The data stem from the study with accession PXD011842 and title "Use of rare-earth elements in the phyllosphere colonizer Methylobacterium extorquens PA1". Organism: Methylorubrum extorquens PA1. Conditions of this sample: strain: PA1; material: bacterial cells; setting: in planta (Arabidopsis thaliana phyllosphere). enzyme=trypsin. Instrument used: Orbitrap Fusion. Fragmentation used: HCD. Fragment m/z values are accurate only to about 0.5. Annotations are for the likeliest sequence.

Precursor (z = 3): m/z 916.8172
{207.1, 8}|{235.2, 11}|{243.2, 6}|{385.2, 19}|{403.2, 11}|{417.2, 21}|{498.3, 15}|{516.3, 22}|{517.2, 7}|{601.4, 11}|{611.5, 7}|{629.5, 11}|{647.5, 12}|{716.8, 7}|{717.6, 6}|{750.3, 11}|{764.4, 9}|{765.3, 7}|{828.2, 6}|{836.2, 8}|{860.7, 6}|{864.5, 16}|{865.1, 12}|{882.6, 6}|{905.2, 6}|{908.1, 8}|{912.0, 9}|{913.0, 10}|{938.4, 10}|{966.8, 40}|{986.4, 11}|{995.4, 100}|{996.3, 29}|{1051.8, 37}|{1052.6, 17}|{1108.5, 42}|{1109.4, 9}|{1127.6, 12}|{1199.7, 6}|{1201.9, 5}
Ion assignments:
1127.6 y11+
750.3 y16++
836.2 y18++ +GD
864.5 y19++ +G
938.4 y20++ +F
966.8 y21++ +G
995.4 y22++ +G
1051.8 y23++ +L
1108.5 y24++ +I
235.2 b2+ +SF
647.5 b6+
1052.6 y10-H2O+
417.2 b4-H2O+
516.3 b5-H2O+
629.5 b6-H2O+
207.1 a2+
517.2 b5-H2O+ M+1
Likeliest peptide: SFISVILGGFGGDSAAAAGGGQVETRPVK
ID confidence: 0.90
Elemental formula: C121H194N34O39 | Theoretical neutral mass: 2747.4242 Da | Precursor mass error: +2.0 ppm | Intensity explained: 63% | Backbone bonds with an ion: 10 of 28 | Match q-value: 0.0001 | Taxon: Methylorubrum extorquens | Neutral mass: 2747.430 Da | Residues whose order the peaks leave open: S1-F2, I3-V5, G12-D13, S14-A18, G19-K29